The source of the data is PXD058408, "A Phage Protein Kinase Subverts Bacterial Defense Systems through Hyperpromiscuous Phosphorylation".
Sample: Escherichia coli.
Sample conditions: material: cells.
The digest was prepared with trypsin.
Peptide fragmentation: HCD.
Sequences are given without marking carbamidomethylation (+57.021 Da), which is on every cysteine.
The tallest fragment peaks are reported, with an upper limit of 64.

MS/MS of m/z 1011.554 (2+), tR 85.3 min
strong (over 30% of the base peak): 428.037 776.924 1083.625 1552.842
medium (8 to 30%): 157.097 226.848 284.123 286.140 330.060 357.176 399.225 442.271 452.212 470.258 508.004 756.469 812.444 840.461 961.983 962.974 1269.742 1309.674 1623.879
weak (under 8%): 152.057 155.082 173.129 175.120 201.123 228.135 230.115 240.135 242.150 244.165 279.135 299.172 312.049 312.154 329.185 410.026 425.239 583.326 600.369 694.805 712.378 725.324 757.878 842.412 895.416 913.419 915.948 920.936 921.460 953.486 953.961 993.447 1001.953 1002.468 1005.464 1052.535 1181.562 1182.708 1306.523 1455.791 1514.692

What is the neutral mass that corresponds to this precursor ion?
With 1.00728 as the proton mass, (m/z − 1.00728) × 2 = 2021.093 Da.

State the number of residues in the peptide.
It contains 20 residues.

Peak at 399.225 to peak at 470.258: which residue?
The spacing of 71.033 matches alanine (A), whose residue mass is 71.037.

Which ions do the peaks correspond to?
244.17,y2+
600.37,y5+
756.47,y7+
1083.63,y10+
1455.79,y14+
1552.84,y15+
776.92,y15++
1623.88,y16+
812.44,y16++
157.10,b2+
286.14,b3+
399.23,b4+
470.26,b5+
921.46,b10-H2O+
155.08,internal PG
284.12,internal PGE
583.33,internal PMVGVV

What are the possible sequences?
  GVELAPGESVPMVGVVEKPK: very high